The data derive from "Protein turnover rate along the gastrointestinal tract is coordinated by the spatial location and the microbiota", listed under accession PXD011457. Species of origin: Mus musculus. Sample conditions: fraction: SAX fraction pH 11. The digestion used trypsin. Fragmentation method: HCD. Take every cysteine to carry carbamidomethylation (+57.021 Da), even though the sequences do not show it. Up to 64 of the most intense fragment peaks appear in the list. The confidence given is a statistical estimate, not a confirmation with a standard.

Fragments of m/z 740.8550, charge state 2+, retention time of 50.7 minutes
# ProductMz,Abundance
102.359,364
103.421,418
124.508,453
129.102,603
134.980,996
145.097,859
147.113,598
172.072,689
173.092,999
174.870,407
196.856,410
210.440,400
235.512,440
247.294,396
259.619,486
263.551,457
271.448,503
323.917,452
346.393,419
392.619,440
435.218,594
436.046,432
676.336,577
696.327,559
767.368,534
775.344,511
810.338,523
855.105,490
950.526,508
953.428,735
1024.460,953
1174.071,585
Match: TANGLAADANFSNSK
Assignment confidence: high, 99%
Calculated monoisotopic mass: 1479.6954 Da
Mass error: +0.0 ppm
Bonds covered: 7 of 14
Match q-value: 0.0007
Neutral mass: 1479.695 Da
Order taken from the database: T1-A2, N3-L5, A7-D8, N10-F11, S12-S14
Marked peaks:
129.102	y1-H2O+
145.097	a2+
147.113	y1+
173.092	b2+
435.218	y4+
696.327	y6+
767.368	y7+
953.428	y9+
1024.460	y10+